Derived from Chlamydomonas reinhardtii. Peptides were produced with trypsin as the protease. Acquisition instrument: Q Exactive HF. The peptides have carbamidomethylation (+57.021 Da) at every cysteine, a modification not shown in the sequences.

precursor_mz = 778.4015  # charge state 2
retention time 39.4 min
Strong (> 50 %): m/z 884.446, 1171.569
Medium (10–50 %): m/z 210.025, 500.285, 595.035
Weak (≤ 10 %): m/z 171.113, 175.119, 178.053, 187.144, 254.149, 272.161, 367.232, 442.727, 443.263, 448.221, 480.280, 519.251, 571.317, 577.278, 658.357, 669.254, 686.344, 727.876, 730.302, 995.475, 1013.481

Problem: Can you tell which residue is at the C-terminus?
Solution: Lysine (K).

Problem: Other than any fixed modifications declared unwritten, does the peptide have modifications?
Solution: The answer is no.

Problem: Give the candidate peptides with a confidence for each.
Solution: VATLGTEPESAGPAGAK [very strong, 99%]

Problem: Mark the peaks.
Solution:
b2 171.113
b3-H2O 254.149
b3 272.161
b4-H2O 367.232
y10++ 442.727
y5 443.263
y6 500.285
y7 571.317
y13-H2O++ 577.278
y8 658.357
y10 884.446
y11-H2O 995.475
y11 1013.481
y13 1171.569